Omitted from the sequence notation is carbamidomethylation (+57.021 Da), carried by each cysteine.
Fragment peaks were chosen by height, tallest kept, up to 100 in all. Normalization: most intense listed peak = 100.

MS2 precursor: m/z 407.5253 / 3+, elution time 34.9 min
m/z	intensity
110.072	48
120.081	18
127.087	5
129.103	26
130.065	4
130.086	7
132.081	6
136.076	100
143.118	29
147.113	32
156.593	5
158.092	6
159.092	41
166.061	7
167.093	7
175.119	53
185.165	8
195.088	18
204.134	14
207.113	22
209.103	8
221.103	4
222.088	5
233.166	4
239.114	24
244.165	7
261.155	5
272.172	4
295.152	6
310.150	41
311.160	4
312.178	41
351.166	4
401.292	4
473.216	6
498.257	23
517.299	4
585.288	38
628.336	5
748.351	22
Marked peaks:
* 175.119 = y1
* 312.178 = y2
* 156.593 = y2^2
* 498.257 = y3
* 585.288 = y4
* 748.351 = y5
* 239.114 = b2
* 310.150 = b3
* 473.216 = b4
* 158.092 = y1-NH3
* 295.152 = y2-NH3
* 221.103 = b2-H2O
* 209.103 = internal HA
* 110.072 = imm. H
* 136.076 = imm. Y
* 159.092 = imm. W
Sequences that fit:
* THAYYSWHR: confident
PTMs: none
Precursor error: +1.5 ppm

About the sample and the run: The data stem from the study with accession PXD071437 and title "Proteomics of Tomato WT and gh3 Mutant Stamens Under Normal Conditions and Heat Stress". The sample material stems from Solanum lycopersicum. Sample details: strain: Micro-Tom; material: stamens from 10 mm floral buds. Peptides were produced with trypsin as the protease. Data acquired on Q Exactive.